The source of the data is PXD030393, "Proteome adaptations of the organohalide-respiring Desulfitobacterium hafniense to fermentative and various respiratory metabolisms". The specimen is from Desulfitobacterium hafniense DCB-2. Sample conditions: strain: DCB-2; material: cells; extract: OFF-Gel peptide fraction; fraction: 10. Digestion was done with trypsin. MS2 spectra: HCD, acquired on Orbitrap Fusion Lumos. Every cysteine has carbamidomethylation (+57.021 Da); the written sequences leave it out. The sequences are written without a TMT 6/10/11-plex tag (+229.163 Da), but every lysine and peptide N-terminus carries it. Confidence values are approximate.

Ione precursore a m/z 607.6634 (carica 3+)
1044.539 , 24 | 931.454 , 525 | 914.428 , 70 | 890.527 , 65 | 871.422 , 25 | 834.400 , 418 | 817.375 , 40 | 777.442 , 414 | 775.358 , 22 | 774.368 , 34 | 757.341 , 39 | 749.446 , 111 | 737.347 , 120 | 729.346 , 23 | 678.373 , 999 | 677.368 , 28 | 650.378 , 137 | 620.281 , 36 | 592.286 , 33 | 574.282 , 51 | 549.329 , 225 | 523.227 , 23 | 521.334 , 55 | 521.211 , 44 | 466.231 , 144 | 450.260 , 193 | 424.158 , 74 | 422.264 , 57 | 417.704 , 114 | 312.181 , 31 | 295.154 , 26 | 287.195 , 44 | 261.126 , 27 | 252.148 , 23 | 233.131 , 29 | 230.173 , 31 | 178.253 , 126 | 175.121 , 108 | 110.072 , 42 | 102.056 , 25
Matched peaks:
  175.121 y1
  312.181 y2
  574.282 y4
  737.347 y5
  834.400 y6
  417.704 y6++
  931.454 y7
  466.231 y7++
  1044.539 y8
  287.195 b1
  450.260 b2
  549.329 b3
  678.373 b4
  777.442 b5
  890.527 b6
  295.154 y2-NH3
  817.375 y6-NH3
  914.428 y7-NH3
  422.264 a2
  521.334 a3
  650.378 a4
  749.446 a5
  233.131 internal PY-CO
  261.126 internal PY
  424.158 internal PYM[+31.9898]
  521.211 internal PPYM[+31.9898]
  523.227 internal PYM[+31.9898]V
  620.281 internal PPYM[+31.9898]V
  757.341 internal PPYM[+31.9898]VH
  102.056 imm. E
  110.072 imm. H
  230.173 whole tag
Possible identities:
1. GYVEVLPPYM[+31.9898]VHR	85%
2. something unlisted	15%
Elemental formula: C81[13C]4H130N19[15N]O22S
Monoisotopic mass: 1819.9494 Da
Mass error: +10.4 ppm
Cleavages seen: 11 of 12
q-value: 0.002
Protein: Serine--tRNA ligase (serS, B8FXX3)
Protein positions: 188-200
Order not fixed by the main ion series: M10-V11